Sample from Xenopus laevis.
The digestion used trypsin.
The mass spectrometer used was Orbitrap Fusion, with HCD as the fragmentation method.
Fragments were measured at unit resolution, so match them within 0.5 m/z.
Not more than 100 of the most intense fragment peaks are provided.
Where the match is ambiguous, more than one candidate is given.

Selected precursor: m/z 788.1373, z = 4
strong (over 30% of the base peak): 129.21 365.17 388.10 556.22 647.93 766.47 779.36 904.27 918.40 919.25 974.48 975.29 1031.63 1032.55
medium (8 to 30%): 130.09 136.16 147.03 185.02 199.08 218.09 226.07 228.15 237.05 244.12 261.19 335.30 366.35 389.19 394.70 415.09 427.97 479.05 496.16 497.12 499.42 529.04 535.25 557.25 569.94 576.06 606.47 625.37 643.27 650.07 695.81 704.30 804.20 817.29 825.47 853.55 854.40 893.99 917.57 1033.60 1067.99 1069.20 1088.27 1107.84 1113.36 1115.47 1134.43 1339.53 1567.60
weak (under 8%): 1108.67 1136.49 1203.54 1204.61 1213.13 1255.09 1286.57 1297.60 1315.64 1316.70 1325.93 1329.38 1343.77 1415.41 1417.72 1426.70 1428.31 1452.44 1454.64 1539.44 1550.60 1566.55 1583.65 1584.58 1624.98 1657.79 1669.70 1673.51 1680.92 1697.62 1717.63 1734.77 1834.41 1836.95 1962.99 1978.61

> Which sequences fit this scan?
INHMPADTRQEIQDGQINIASSSSPAPSGK
Reliability: 99%

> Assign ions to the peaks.
y1-H2O = 129.21, y1 = 147.03, b2 = 228.15, b3 = 365.17, y4 = 388.10, y4 M+1 = 389.19, b4-NH3 = 479.05, b4 = 496.16, y6 = 556.22, y7-H2O = 625.37, y7 = 643.27, b17³⁺ = 650.07, b12²⁺ = 704.30, b7 = 779.36, y9 = 817.29, b14²⁺ = 825.47, y10 = 904.27, b16²⁺ = 918.40, b17²⁺ = 974.48, y11 = 975.29, b18²⁺ = 1031.63, b19²⁺ or y12 = 1088.27, a10 = 1136.49, y14 = 1315.64, y15-NH3 = 1426.70

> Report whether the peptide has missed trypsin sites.
It contains 1, located after R9.

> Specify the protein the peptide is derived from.
BRCA1-associated protein (brap.L, Q6DE17), residues 544 to 573; number of other genes with the same peptide: 1.

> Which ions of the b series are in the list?
b2, b3, b4, b7, b12, b14, b16, b17 and b18.

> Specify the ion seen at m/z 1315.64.
The m/z 1315.64 peak is y14, meaning the last 14 residues (INIASSSSPAPSGK), charge 1+.